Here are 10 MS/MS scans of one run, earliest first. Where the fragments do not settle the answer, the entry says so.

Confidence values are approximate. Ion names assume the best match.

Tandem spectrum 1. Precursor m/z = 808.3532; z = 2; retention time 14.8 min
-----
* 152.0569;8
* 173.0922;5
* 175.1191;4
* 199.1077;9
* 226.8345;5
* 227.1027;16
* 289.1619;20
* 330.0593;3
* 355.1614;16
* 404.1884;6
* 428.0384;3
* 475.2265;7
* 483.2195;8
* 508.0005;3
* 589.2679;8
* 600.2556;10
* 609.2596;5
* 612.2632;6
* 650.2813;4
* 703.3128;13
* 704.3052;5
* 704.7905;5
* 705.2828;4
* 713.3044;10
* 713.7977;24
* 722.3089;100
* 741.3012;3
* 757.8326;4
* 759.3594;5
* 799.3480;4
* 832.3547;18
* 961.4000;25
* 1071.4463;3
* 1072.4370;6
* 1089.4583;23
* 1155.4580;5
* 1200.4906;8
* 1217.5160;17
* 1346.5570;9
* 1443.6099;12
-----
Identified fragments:
m/z 175.1191: y1 +R
m/z 289.1619: y2 +N
m/z 404.1884: y3 +D
m/z 475.2265: y4 +A
m/z 589.2679: y5 +N
m/z 703.3128: y6 +N
m/z 832.3547: y7 +E
m/z 961.4000: y8 +E
m/z 1089.4583: y9 +Q
m/z 1217.5160: y10 +Q
m/z 609.2596: y10(2+)
m/z 1346.5570: y11 +E
m/z 1443.6099: y12 +P
m/z 722.3089: y12(2+)
m/z 757.8326: y13(2+) +A
m/z 173.0922: b2 +TA
m/z 1071.4463: y9-18
m/z 1072.4370: y9-17
m/z 1200.4906: y10-17
m/z 600.2556: y10-18(2+)
m/z 713.3044: y12-18(2+)
m/z 713.7977: y12-17(2+)
m/z 799.3480: precursor-18(2+)
m/z 199.1077: PE-28 internal
m/z 227.1027: PE internal
m/z 355.1614: PEQ internal
m/z 483.2195: PEQQ internal
m/z 612.2632: PEQQE internal
m/z 741.3012: PEQQEE internal
ID: TAPEQQEENNADNR [firm]

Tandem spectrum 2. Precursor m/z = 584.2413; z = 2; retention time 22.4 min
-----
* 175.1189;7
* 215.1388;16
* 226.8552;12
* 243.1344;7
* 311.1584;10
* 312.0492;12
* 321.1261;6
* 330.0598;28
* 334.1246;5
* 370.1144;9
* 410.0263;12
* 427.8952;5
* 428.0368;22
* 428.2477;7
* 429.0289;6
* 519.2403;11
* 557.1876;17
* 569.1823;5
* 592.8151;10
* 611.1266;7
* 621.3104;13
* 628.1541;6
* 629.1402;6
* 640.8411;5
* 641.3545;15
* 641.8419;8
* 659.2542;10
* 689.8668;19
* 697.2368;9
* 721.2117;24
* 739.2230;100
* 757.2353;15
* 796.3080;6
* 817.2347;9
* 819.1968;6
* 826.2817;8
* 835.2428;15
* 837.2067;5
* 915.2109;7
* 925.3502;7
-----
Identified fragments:
m/z 175.1189: y1 +R
m/z 826.2817: y4 +QDC[Glutathione]
m/z 925.3502: y5 +V
m/z 243.1344: b2 +EL
m/z 215.1388: a2
ID: ELVQDC[Glutathione]R [speculative]

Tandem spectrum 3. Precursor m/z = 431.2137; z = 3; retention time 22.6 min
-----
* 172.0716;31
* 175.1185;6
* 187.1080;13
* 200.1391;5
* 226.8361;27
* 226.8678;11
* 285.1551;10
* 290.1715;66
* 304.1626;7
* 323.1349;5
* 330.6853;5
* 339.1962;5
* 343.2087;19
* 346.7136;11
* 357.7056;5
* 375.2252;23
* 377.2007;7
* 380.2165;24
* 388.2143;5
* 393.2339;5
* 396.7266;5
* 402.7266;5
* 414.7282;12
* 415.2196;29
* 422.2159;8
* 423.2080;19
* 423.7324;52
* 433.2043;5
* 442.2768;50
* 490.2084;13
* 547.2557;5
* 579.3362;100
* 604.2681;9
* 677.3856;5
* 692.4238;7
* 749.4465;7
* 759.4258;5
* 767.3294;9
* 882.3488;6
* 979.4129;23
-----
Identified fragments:
m/z 175.1185: y1 +R
m/z 304.1626: y2 +E
m/z 433.2043: y3 +E
m/z 604.2681: y5 +GN
m/z 767.3294: y6 +Y
m/z 882.3488: y7 +D
m/z 979.4129: y8 +P
m/z 490.2084: y8(2+)
ID: IAKPDYGNEER [good]

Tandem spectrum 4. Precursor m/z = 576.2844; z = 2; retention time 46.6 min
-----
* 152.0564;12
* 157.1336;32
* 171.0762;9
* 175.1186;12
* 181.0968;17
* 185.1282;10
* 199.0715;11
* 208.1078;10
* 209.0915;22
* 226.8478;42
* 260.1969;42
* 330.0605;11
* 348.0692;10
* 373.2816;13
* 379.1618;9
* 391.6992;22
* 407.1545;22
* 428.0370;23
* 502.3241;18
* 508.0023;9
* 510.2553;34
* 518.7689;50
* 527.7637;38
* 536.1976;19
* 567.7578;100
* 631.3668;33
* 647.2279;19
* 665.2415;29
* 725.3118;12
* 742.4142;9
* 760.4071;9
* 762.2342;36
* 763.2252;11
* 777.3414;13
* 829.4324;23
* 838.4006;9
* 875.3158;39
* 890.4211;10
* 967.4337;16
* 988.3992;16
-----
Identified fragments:
m/z 725.3118: y6
m/z 838.4006: y7 +L
m/z 967.4337: y8 +E
m/z 185.1282: b2 +AI
m/z 157.1336: a2
ID: AIELYDNEGK [tentative]

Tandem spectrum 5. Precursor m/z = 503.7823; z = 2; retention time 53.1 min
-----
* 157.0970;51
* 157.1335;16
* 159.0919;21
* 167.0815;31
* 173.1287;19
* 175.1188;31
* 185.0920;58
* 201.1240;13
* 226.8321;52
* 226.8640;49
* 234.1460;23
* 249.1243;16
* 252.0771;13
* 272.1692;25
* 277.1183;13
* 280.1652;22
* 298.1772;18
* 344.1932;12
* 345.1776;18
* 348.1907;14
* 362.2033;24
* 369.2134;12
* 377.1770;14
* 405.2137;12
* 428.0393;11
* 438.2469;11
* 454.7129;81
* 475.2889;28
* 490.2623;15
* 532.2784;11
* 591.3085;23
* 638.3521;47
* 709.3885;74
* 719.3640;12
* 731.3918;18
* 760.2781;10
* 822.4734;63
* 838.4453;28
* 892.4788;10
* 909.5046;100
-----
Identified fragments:
m/z 234.1460: y2 +SK
m/z 362.2033: y3 +Q
m/z 475.2889: y4 +L
m/z 638.3521: y5 +Y
m/z 709.3885: y6 +A
m/z 822.4734: y7 +L
m/z 909.5046: y8 +S
m/z 185.0920: b2 +PS
m/z 298.1772: b3 +L
m/z 369.2134: b4 +A
m/z 532.2784: b5 +Y
m/z 344.1932: y3-18
m/z 345.1776: y3-17
m/z 892.4788: y8-17
m/z 167.0815: b2-18
m/z 280.1652: b3-18
m/z 157.0970: a2
m/z 173.1287: SL-28 internal
m/z 201.1240: SL internal
m/z 348.1907: LAY internal
m/z 405.2137: YLQ internal
ID: PSLAYLQSK [firm]

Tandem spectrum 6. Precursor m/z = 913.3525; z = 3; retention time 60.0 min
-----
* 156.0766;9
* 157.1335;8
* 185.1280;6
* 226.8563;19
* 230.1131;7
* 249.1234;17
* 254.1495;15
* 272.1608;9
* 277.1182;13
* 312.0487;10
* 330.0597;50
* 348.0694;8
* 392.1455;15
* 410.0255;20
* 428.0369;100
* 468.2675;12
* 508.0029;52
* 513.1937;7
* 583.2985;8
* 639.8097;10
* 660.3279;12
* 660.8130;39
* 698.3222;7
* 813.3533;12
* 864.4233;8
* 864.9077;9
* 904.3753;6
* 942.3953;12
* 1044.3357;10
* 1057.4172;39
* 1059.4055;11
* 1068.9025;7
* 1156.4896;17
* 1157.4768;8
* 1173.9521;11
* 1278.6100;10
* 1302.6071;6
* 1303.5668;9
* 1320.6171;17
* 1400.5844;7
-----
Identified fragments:
m/z 156.0766: y1 +H
m/z 468.2675: y4 +GVR
m/z 583.2985: y5 +D
m/z 698.3222: y6 +D
m/z 813.3533: y7 +D
m/z 942.3953: y8 +E
m/z 1057.4172: y9 +D
m/z 1156.4896: y10 +V
m/z 1303.5668: y11 +F
m/z 1173.9521: y21(2+)
m/z 277.1182: b2 +FE
m/z 392.1455: b3 +D
m/z 1400.5844: y12-18
m/z 1059.4055: y19-18(2+)
m/z 249.1234: a2
m/z 513.1937: PNGED internal
ID: FEDPNGEDGDDEDFVDEDDDGVRH [good]

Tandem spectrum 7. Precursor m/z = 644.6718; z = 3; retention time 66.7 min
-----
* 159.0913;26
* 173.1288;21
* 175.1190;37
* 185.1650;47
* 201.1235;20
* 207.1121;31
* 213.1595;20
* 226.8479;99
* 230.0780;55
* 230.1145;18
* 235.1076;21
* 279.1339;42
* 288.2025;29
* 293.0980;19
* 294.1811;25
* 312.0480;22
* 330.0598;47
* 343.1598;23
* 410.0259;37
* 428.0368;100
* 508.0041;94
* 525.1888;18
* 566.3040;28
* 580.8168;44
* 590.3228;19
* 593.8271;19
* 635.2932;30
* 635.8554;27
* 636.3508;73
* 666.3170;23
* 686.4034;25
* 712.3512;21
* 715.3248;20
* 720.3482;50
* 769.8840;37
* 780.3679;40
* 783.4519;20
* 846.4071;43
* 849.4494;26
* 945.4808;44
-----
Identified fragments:
m/z 294.1811: y2 +FK
m/z 686.4034: y14(2+)
m/z 566.3040: y17(3+) +MGH
m/z 235.1076: b2 +YA
m/z 720.3482: b15(2+)
m/z 769.8840: b16(2+) +V
m/z 207.1121: a2
ID: YAMGHGGLRPEAAGAVVFK at M+1 [tentative]

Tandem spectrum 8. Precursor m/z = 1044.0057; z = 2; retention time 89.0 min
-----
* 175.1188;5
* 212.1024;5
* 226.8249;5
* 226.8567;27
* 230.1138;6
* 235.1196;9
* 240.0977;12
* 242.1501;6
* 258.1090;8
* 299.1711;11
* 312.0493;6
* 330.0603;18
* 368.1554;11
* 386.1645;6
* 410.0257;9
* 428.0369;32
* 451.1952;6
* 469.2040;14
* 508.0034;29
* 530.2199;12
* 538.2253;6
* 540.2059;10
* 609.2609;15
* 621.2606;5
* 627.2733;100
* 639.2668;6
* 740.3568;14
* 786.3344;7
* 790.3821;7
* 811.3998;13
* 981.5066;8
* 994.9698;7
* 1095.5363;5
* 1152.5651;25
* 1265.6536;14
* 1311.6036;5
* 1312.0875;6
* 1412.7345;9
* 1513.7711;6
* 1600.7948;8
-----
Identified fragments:
m/z 530.2199: y5
m/z 627.2733: y6 +P
m/z 740.3568: y7 +I
m/z 811.3998: y8 +A
m/z 981.5066: y10 +GI
m/z 1095.5363: y11 +N
m/z 1152.5651: y12 +G
m/z 1265.6536: y13 +L
m/z 1412.7345: y14 +F
m/z 1513.7711: y15 +T
m/z 1600.7948: y16 +S
m/z 258.1090: b2 +EQ
m/z 386.1645: b3 +Q
m/z 609.2609: y6-18
m/z 240.0977: b2-18
m/z 368.1554: b3-18
m/z 469.2040: b4-18
m/z 230.1138: a2
m/z 235.1196: PH internal
m/z 242.1501: GIA internal
ID: EQQTSTFLGNGIAIPHGTTD [firm]

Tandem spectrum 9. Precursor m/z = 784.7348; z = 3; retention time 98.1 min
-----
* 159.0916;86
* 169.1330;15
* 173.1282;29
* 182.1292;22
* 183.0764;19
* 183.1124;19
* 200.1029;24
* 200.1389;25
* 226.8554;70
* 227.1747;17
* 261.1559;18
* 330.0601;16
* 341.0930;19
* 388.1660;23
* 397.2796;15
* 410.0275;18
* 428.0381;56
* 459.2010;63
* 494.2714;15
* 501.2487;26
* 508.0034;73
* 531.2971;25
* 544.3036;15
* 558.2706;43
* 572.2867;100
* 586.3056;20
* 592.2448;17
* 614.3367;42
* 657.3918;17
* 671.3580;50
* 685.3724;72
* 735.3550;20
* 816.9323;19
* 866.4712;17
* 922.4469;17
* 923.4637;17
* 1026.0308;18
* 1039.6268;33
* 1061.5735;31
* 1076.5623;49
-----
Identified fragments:
m/z 816.9323: y14(2+)
m/z 866.4712: y15(2+) +V
m/z 1026.0308: y18(2+) +GDF
m/z 1076.5623: y19(2+) +T
m/z 200.1029: b2 +AQ
m/z 183.0764: b2-17
m/z 735.3550: b14-18(2+)
ID: AQTGDFVTGRPEDISFLQLEK at M+1 [tentative]

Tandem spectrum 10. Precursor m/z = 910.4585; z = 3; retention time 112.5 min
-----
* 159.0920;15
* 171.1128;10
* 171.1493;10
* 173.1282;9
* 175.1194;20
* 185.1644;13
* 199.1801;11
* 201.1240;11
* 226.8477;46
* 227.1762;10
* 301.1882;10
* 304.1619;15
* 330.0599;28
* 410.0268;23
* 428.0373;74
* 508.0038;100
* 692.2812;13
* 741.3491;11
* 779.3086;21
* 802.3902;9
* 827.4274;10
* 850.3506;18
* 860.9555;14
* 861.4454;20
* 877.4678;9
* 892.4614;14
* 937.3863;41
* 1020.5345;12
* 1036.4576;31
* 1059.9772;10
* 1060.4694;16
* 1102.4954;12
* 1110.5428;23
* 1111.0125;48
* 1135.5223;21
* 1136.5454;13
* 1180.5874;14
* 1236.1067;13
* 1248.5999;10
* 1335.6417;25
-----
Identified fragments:
m/z 175.1194: y1 +R
m/z 304.1619: y2 +E
m/z 692.2812: y6
m/z 779.3086: y7 +S
m/z 850.3506: y8 +A
m/z 937.3863: y9 +S
m/z 1036.4576: y10 +V
m/z 1135.5223: y11 +V
m/z 1248.5999: y12 +I
m/z 1335.6417: y13 +S
m/z 1020.5345: y19(2+)
m/z 1236.1067: y23(2+)
ID: SGLGC[Carbamidomethyl]DVIILDHISIVVSASGESDER at M+1 [firm]

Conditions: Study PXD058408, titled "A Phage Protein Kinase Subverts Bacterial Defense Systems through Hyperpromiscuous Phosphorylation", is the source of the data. In terms of species, the sample is from Escherichia coli. The sample: material: cells. For digestion, trypsin was used. Fragmented using HCD.